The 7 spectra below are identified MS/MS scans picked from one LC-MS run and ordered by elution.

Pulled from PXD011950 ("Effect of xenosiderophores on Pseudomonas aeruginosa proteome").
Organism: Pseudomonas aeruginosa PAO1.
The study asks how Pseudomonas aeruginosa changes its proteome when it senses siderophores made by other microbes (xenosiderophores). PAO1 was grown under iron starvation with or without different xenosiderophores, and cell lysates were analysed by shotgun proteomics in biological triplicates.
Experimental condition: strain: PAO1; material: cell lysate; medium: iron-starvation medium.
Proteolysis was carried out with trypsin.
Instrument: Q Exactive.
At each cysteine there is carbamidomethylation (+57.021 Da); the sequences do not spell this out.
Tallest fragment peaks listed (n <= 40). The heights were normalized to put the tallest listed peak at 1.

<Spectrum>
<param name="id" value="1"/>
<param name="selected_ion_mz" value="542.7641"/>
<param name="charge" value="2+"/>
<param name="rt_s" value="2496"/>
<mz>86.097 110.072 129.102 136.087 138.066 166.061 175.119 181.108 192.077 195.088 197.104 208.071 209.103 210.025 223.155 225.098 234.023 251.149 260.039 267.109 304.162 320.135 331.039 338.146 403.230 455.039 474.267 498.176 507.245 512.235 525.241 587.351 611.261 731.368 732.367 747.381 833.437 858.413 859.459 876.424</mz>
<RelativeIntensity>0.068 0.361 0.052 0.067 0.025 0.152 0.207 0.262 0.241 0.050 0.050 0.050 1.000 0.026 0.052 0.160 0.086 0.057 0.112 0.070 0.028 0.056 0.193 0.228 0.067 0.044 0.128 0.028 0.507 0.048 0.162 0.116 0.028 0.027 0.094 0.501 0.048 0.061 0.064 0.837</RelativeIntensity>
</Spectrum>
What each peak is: y1 +R = 175.12 | y2 +E = 304.16 | y3 +V = 403.23 | y4 +A = 474.27 | y5 +L = 587.35 | y6 +C = 747.38 | y7 +E = 876.42 | y8++ +H = 507.25 | b2 +AH = 209.10 | b3 +E = 338.15 | b4 +C = 498.18 | b5 +L = 611.26 | y7-H2O = 858.41 | b3-H2O = 320.14 | a2 = 181.11 | internal-HE = 267.11 | immonium L/I = 86.10 | immonium H = 110.07
Peptide: AHECLAVER
Assignment confidence: 0.99
Other candidates: none
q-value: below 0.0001 | Source protein: Pyochelin synthetase PchE (pchE, G3XCV2) | Residues: 204-212

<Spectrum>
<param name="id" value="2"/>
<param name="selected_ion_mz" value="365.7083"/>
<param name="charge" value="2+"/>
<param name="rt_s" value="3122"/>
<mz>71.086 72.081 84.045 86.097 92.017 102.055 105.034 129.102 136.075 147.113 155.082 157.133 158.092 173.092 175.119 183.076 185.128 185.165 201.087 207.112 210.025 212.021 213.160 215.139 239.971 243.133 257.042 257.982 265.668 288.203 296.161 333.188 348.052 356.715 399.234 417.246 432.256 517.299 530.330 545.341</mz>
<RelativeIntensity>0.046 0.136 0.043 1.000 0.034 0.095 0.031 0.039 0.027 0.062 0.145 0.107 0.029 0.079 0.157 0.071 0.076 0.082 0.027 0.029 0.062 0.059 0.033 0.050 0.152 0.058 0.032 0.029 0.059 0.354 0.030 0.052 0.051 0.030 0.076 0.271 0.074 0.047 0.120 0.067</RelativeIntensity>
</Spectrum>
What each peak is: y1 +K = 147.11 | y4 +QAA = 417.25 | b2 +EL = 243.13 | y1-H2O = 129.10 | y4-H2O = 399.23 | b3-H2O = 296.16 | a1 = 102.06 | a2 = 215.14 | immonium E-H2O = 84.05 | immonium L/I = 86.10
Peptide: ELAQAAK
Assignment confidence: 0.85
Other candidates: none
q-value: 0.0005

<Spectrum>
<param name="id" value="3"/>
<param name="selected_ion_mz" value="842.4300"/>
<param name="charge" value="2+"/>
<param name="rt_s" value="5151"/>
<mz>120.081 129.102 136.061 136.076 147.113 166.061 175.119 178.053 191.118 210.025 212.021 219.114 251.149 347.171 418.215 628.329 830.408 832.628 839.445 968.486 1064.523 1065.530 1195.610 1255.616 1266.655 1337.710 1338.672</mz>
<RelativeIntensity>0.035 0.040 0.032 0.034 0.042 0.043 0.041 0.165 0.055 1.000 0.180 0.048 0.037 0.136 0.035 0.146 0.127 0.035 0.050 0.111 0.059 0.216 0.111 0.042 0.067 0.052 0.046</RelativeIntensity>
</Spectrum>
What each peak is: y1 +K = 147.11 | y7 = 839.45 | y8 +E = 968.49 | y10 +NL = 1195.61 | y11 +A = 1266.66 | y12 +A = 1337.71 | b2 +AF = 219.11 | b3 +Q = 347.17 | b4 +A = 418.22 | y1-H2O = 129.10 | a2 = 191.12 | immonium F = 120.08 | immonium Y = 136.08
Peptide: AFQAANLEAYKAQMK
Assignment confidence: 0.99
Other candidates: none
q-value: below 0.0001 | Source protein: Type IV pilus inner membrane component PilO (pilO, G3XD51) | Residues: 76-90

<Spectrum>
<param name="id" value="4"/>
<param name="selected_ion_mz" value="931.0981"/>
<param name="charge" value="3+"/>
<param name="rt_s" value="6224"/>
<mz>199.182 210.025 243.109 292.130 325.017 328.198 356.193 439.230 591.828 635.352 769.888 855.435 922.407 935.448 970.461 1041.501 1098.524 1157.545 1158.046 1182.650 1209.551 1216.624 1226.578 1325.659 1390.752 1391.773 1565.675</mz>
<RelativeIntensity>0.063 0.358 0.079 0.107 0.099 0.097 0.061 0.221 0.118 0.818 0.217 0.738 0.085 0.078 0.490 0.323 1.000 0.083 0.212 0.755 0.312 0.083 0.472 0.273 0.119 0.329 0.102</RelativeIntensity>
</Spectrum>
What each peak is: y3 +YTR = 439.23 | y5 +PV = 635.35 | y7 +GY = 855.44 | y8 +D = 970.46 | y9 +A = 1041.50 | y10 +G = 1098.52 | y11 +Q = 1226.58 | y12 +V = 1325.66 | y16++ = 935.45 | y20++ = 1157.55 | b3 +GAY = 292.13 | b8 = 922.41 | y11-NH3 = 1209.55 | internal-QVQ = 356.19 | y20++ isotope = 1158.05
Peptide: GAYWDSEIKQCQVQGADGYPVYTR
Assignment confidence: 0.90
Other candidates: none
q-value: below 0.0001 | Source protein: Bifunctional protein PutA (putA, Q9I5F6) | Residues: 362-385

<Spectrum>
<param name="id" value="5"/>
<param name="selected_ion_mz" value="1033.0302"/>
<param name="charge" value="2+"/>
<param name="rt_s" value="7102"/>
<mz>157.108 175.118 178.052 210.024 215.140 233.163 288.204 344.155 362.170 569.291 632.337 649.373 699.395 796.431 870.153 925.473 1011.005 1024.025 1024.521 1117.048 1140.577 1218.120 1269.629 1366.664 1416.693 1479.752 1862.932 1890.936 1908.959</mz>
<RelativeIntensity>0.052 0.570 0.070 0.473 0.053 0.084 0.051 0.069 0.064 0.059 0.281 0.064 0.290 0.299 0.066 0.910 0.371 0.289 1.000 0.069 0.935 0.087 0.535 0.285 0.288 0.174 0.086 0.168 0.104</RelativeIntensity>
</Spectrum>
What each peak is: y1 +R = 175.12 | y2 +I = 288.20 | y5 +PYT = 649.37 | y6 +F = 796.43 | y7 +E = 925.47 | y11 = 1366.66 | y12 +L = 1479.75 | y17 = 1908.96 | b7 = 699.40 | b11 = 1140.58 | b12 +E = 1269.63 | b13 +F = 1416.69 | b17 = 1890.94 | y1-H2O = 157.11 | y5-NH3 = 632.34 | b6-NH3 = 569.29 | prec-H2O++ = 1024.03 | prec-NH3++ = 1024.52 | internal-TI = 215.14 | internal-PYT = 362.17
Peptide: RGVAAMLPTQDEFPYTIR
Assignment confidence: 0.90
Other candidates: none
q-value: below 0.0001 | Source protein: Polyribonucleotide nucleotidyltransferase (pnp, Q9HV59) | Residues: 410-427

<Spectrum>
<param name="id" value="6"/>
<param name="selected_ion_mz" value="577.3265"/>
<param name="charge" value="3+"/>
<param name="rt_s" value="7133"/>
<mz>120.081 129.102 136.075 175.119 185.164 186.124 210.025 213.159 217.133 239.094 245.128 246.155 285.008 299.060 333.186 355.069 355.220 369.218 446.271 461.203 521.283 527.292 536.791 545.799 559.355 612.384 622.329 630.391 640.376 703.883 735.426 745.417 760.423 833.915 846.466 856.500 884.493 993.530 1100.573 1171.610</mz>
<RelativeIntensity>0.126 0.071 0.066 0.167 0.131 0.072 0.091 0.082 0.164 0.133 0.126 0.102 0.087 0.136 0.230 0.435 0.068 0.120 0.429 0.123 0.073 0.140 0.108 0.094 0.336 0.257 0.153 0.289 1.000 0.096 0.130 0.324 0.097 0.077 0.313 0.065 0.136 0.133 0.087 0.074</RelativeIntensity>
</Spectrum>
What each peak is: y1 +R = 175.12 | y3 +AS = 333.19 | y4 +L = 446.27 | y5 +L = 559.36 | y6 +A = 630.39 | y7 +D = 745.42 | y8 +T = 846.47 | y9 +F = 993.53 | y10++ +P = 545.80 | b5 = 527.29 | b6 +L = 640.38 | b7++ +P = 369.22 | b8 +F = 884.49 | b10 +TD = 1100.57 | b11 +A = 1171.61 | y6-H2O = 612.38 | y10-H2O++ = 536.79 | a8 = 856.50 | internal-PF-CO = 217.13 | internal-PF = 245.13 | internal-PFTD = 461.20 | immonium F = 120.08
Peptide: LREAGLPFTDALLASR
Assignment confidence: 0.99
Other candidates: none
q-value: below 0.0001 | Source protein: Alpha-2-macroglobulin homolog (PA4489, Q9HVT2) | Residues: 1250-1265

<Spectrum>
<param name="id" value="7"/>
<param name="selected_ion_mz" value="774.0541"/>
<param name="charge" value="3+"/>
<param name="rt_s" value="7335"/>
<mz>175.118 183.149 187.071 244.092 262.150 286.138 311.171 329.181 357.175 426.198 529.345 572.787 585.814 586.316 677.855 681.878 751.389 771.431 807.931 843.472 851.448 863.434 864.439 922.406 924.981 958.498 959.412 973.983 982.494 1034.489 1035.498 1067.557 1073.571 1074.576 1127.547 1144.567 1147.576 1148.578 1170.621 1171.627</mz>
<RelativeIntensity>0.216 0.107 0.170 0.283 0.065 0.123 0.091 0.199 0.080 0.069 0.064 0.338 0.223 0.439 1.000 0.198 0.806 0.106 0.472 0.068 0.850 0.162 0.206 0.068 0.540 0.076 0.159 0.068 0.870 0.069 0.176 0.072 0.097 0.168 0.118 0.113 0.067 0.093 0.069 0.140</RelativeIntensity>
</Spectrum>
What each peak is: y1 +R = 175.12 | y11 = 1144.57 | y11++ = 572.79 | y13++ +PI = 677.86 | y14++ +F = 751.39 | y15++ +L = 807.93 | y16++ +S = 851.45 | y17++ +F = 924.98 | y18++ +D = 982.49 | y20++ +GI = 1067.56 | b2 +GE = 187.07 | b3 +G = 244.09 | b4 +I = 357.18 | y11-NH3 = 1127.55 | y18-NH3++ = 973.98 | a4 = 329.18 | internal-GID = 286.14
Peptide: GEGIDFSLFPIPAGVSSAERDR
Assignment confidence: 0.90
Other candidates: none
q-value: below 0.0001 | Source protein: Probable non-ribosomal peptide synthetase (PA2402, Q9I179) | Residues: 30-51
Likely also present: EYLGHSSFLLPPLPNTQFTR [z=3] - y7 = 863.43 | b9 = 1034.49 | y9 = 1073.57 | b10 = 1147.58 | y10 = 1170.62